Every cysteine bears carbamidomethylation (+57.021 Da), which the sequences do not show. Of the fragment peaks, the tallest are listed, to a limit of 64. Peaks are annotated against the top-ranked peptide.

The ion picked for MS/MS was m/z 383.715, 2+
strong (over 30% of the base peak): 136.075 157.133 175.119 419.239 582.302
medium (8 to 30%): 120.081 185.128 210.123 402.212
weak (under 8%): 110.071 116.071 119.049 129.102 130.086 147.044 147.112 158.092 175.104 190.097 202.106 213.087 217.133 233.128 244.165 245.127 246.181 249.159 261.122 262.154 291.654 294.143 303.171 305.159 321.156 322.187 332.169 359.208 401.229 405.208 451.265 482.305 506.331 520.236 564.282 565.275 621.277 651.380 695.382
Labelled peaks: {"y1": 175.119, "y2": 322.187, "y3": 419.239, "y4": 582.302, "y4++": 291.654, "y5": 695.382, "b2": 185.128, "y1-NH3": 158.092, "y2-NH3": 305.159, "y3-H2O": 401.229, "y3-NH3": 402.212, "y4-NH3": 565.275, "a2": 157.133, "internal PF-CO": 217.133, "internal YP-CO": 233.128, "internal PF": 245.127, "internal YP": 261.122, "imm. F": 120.081, "imm. Y": 136.075}
Shortlist:
* ALYPFR, probability 99%
Modifications: none
Elemental formula: C38H55N9O8
Intensity explained: 88%
Bonds covered: 5 of 5
Order taken from the database: none

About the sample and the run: The sample comes from Homo sapiens. Cleaved with trypsin. How were the ions fragmented? By HCD.